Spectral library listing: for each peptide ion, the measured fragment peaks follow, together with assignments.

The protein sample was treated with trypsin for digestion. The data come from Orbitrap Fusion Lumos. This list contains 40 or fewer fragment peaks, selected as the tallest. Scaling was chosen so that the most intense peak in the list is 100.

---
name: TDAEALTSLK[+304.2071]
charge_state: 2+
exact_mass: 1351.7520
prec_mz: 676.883
mz_array: [217.08, 224.10, 226.82, 226.83, 230.17, 242.49, 272.12, 284.09, 288.12, 302.10, 305.21, 323.23, 336.69, 388.29, 401.17, 450.32, 451.32, 472.20, 488.20, 526.34, 564.40, 651.44, 745.52, 751.46, 752.48, 864.55, 865.57, 1142.88, 1155.79, 1227.20]
intensity_array: [8, 5, 100, 12, 10, 5, 5, 6, 7, 7, 11, 12, 5, 6, 7, 9, 48, 6, 9, 11, 10, 18, 7, 7, 34, 7, 11, 7, 7, 5]
ion: ["b2", null, null, null, null, null, "internal-AEA", null, "b3", null, "tag ion", null, null, null, null, null, "y1", null, "b5", null, "y2", "y3", null, null, "y4", null, "y5", null, null, null]
Match confidence: 99%

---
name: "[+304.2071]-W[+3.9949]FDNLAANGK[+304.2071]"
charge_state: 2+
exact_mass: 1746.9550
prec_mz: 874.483
mz_array: [226.82, 230.17, 305.21, 322.24, 418.30, 441.15, 451.32, 495.29, 508.34, 531.38, 622.38, 628.01, 632.43, 643.36, 693.43, 757.38, 761.44, 764.46, 866.48, 984.51, 1055.54, 1117.65, 1155.86, 1591.83, 1593.91, 1594.88]
intensity_array: [100, 21, 15, 9, 15, 6, 18, 11, 15, 8, 10, 6, 15, 8, 12, 11, 7, 16, 9, 10, 9, 20, 6, 13, 18, 13]
ion: [null, null, "tag ion", null, null, null, "y1", "b1", "y2", null, "y3", null, null, null, "y4", "b3", null, "y5", null, "b5", "b6", null, null, null, null, null]
Match confidence: 90%

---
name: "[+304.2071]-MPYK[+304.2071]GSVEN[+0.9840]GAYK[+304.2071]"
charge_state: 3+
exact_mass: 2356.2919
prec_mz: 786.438
mz_array: [226.82, 230.17, 305.21, 388.29, 408.26, 436.26, 451.32, 564.84, 614.38, 636.87, 672.40, 685.42, 686.40, 696.38, 742.44, 750.92, 759.93, 808.44, 831.47, 857.47, 872.47, 961.53, 986.51, 1065.59, 1093.08, 1098.59, 1101.59, 1180.62, 1229.63, 1454.73, 1456.73, 1458.74, 1460.74, 1461.74, 1760.91, 1766.94, 1767.93, 2035.03, 2047.06, 2049.06]
intensity_array: [14, 21, 23, 10, 29, 86, 30, 13, 19, 16, 9, 10, 13, 8, 100, 24, 9, 45, 9, 39, 8, 54, 19, 10, 9, 41, 52, 23, 14, 8, 9, 8, 12, 13, 8, 8, 9, 10, 15, 12]
ion: [null, null, "tag ion", null, "a1", "b1", "y1", "b4++", "y2", "b6++", null, "y3", "b7++", null, "y4", "b8++", null, "b9++", "y10++", "y5", "b11++", "y12++", "y6", null, null, null, null, null, "y9", null, null, null, null, null, null, null, null, null, null, null]
Match confidence: 99%